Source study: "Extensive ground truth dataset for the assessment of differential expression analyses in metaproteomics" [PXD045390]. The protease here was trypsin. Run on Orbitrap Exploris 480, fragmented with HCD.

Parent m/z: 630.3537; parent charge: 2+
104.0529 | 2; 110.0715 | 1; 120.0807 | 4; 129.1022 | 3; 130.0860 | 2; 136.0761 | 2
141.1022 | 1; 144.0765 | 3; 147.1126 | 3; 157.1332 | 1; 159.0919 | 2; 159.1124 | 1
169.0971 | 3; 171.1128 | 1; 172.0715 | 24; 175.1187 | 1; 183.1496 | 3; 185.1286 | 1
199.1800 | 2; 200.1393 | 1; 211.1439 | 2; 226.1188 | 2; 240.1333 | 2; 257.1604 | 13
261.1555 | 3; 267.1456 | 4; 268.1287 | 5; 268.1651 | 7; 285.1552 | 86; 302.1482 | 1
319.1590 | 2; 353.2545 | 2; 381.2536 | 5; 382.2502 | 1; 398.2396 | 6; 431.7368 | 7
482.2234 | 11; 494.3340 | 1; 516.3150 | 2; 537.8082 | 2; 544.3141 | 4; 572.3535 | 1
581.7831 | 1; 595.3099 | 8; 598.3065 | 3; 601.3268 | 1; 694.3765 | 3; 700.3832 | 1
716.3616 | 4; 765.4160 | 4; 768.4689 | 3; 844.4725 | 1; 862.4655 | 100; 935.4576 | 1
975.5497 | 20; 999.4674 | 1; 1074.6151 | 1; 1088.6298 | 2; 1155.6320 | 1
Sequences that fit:
1) NGLIPAVIYGDK (very high)
Mass error: +0.6 ppm
Share of listed intensity explained: 85%
Backbone bonds with an ion: 9 of 11
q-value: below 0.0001
Order taken from the database: N1-G2, G10-D11
Peak identities:
129.1022	y1-H2O
130.0860	y1-NH3
136.0761	Y immonium
141.1022	internal PA-CO
144.0765	a2
147.1126	y1
169.0971	internal PA
171.1128	internal GL
172.0715	b2
183.1496	internal IP-CO
211.1439	internal IP
257.1604	a3
267.1456	b3-H2O
268.1287	b3-NH3
268.1651	internal PAV
285.1552	b3
319.1590	y3
398.2396	b4
431.7368	y8 2+
482.2234	y4
544.3141	internal PAVIY
595.3099	y5
694.3765	y6
765.4160	y7
862.4655	y8
975.5497	y9
1088.6298	y10